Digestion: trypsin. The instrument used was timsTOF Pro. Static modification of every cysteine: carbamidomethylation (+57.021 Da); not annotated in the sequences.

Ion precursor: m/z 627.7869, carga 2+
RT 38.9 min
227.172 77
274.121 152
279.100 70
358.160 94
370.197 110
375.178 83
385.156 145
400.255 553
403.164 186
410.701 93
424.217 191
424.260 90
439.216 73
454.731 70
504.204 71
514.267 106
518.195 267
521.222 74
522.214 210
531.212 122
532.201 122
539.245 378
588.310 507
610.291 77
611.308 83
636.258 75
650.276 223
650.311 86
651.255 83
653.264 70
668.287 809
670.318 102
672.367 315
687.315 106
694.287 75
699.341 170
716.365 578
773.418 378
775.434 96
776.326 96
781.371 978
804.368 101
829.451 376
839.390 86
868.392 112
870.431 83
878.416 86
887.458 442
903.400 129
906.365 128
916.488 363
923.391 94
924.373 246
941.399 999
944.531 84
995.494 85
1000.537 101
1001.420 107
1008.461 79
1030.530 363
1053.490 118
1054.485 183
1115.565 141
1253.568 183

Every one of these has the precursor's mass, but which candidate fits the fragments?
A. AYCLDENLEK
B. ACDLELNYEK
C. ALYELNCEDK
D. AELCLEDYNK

The answer is D, AELCLEDYNK.

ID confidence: 99%
Labelled peaks: 424.217 -> y3; 539.245 -> y4; 668.287 -> y5; 781.371 -> y6; 941.399 -> y7; 1054.485 -> y8; 522.214 -> y4-NH3; 650.276 -> y5-H2O; 651.255 -> y5-NH3; 923.391 -> y7-H2O; 924.373 -> y7-NH3; 358.160 -> internal LED; 385.156 -> internal ELC-H2O; 403.164 -> internal ELC; 521.222 -> internal LEDY